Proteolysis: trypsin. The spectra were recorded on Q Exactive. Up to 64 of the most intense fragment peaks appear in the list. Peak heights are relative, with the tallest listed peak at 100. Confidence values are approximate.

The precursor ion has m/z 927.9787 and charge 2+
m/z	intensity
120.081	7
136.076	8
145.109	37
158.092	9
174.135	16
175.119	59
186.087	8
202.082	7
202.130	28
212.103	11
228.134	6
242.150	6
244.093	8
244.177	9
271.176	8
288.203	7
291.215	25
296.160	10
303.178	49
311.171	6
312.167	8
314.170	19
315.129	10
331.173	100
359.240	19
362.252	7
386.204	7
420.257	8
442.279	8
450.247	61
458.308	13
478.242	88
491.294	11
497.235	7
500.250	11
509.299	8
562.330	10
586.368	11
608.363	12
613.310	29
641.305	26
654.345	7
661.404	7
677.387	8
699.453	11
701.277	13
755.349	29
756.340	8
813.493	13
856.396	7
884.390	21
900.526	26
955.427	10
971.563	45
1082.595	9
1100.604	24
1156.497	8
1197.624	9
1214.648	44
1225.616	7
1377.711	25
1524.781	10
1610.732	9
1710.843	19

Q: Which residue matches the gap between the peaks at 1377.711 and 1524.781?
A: Difference 147.070, in line with phenylalanine (F) (residue mass 147.068).

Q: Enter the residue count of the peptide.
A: A total of 15 residues.

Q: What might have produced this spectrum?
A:
  (itraq4)-GEFYNEASNLQVAIR	99%

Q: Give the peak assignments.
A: 175.119: y1 | 288.203: y2 | 359.240: y3 | 458.308: y4 | 586.368: y5 | 699.453: y6 | 813.493: y7 | 900.526: y8 | 971.563: y9 | 1100.604: y10 | 1214.648: y11 | 1377.711: y12 | 1524.781: y13 | 202.130: b1 | 331.173: b2 | 478.242: b3 | 641.305: b4 | 755.349: b5 | 884.390: b6 | 955.427: b7 | 1156.497: b9 | 158.092: y1-17 | 271.176: y2-17 | 1082.595: y10-18 | 1197.624: y11-17 | 174.135: a1 | 303.178: a2 | 450.247: a3 | 613.310: a4 | 856.396: a6 | 202.082: internal SN | 228.134: internal NL | 242.150: internal LQ | 244.093: internal NE | 315.129: internal NEA | 386.204: internal ASNL | 120.081: imm(F) | 136.076: imm(Y) | 145.109: tag ion

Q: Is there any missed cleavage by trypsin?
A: No missed sites.

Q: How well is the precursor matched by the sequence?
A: By calculation the m/z is 927.9770, which means an error of +1.9 ppm.

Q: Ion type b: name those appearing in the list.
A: b1, b2, b3, b4, b5, b6, b7 and b9.